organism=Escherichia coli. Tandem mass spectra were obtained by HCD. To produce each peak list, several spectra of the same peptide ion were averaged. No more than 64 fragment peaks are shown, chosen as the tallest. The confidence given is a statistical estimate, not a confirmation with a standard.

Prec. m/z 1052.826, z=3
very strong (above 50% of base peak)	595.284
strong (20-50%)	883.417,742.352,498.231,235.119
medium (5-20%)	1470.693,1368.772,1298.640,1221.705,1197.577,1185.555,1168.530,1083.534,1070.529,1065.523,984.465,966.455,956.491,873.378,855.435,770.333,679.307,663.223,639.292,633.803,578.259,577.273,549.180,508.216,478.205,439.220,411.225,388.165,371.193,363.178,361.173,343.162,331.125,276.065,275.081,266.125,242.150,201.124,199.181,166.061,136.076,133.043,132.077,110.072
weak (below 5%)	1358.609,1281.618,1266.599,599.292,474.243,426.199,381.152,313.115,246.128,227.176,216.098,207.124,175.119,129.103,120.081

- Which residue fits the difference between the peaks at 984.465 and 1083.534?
  Between the peaks lies a gap of 99.069, matching valine (V), for which the residue mass is 99.068.

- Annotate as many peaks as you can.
  y3 +QDV at 361.17; y4 +H at 498.23; y5 +P at 595.28; y6 +F at 742.35; y7 +L at 855.44; y8 +T at 956.49; y9 +N at 1070.53; y10 +D at 1185.56; y11 +I at 1298.64; b2 +IQ at 242.15; b3 +E at 371.19; b5 +MH at 639.29; b6 +M at 770.33; b7 +L at 883.42; b8 +T at 984.47; b9 +V at 1083.53; b10 +N at 1197.58; b10^2+ at 599.29; b11^2+ +C[Carbamidomethyl] at 679.31; b12 +L at 1470.69; b14^2+ +C[Carbamidomethyl]D at 873.38; y3-H2O at 343.16; y5-H2O at 577.27; y5-NH3 at 578.26; y10-NH3 at 1168.53; b8-H2O at 966.46; b9-H2O at 1065.52; internal-LI-CO at 199.18; internal-TV at 201.12; internal-PH-CO at 207.12; internal-NT at 216.10; internal-LI at 227.18; internal-PH at 235.12; internal-HQ at 266.13; internal-NC[Carbamidomethyl] at 275.08; internal-C[Carbamidomethyl]D at 276.07; internal-DNT-H2O at 313.12; internal-DNT at 331.13; internal-PHQ at 363.18; internal-HQD at 381.15; internal-NC[Carbamidomethyl]L at 388.17; internal-PHQD at 478.21; internal-C[Carbamidomethyl]LC[Carbamidomethyl]D at 549.18; H immonium at 110.07; F immonium at 120.08; C(cam) immonium at 133.04

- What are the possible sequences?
  IQEMHMLTVNC[Carbamidomethyl]LC[Carbamidomethyl]DLIDNTLFPHQDV (99%)

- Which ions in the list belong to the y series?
  y3, y4, y5, y6, y7, y8, y9, y10 and y11.

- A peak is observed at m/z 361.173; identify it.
  m/z 361.173 represents y3, namely the last 3 residues (QDV), charge 1+.